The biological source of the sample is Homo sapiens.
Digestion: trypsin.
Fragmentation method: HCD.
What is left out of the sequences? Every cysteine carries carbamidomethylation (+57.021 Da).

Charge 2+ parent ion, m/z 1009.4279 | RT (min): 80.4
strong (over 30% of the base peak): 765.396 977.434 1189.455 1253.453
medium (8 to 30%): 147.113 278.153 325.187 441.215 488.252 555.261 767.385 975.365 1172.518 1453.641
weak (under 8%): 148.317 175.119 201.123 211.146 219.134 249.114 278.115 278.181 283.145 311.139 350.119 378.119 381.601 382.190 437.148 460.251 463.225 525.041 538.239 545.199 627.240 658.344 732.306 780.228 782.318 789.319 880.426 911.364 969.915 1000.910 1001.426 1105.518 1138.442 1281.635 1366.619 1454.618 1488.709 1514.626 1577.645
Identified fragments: 147.113 [y1 +K] | 278.153 [y2 +M] | 441.215 [y3 +Y] | 555.261 [y4 +N] | 765.396 [y6 +PI] | 880.426 [y7 +D] | 1172.518 [y9 +EY] | 1366.619 [y11 +GH] | 1453.641 [y12 +S] | 350.119 [b3 +AMM(ox)] | 437.148 [b4 +S] | 975.365 [b9] | 1138.442 [b10 +Y] | 1253.453 [b11 +D] | 627.240 [b11²⁺] | 732.306 [b13²⁺ +PI] | 1577.645 [b14 +N] | 789.319 [b14²⁺] | 538.239 [y4-NH3] | 911.364 [b9-CH4SO] | 1189.455 [b11-CH4SO] | 1000.910 [parent-NH3²⁺] | 211.146 [internal-PI] | 278.115 [internal-NY] | 325.187 [internal-PIN] | 488.252 [internal-PINY] | 545.199 [internal-HEYD]
Proposed sequence: AMM(ox)SQSGHEYDPINYMK
Chance of being right: 80%
Could also be: AM(ox)MSQSGHEYDPINYMK (prob. 20%)
These differ only in where the modification sits.
From protein: E3 ubiquitin-protein ligase RBBP6 (RBBP6, Q7Z6E9); Residues: 133-149; Measured neutral mass: 2016.841 Da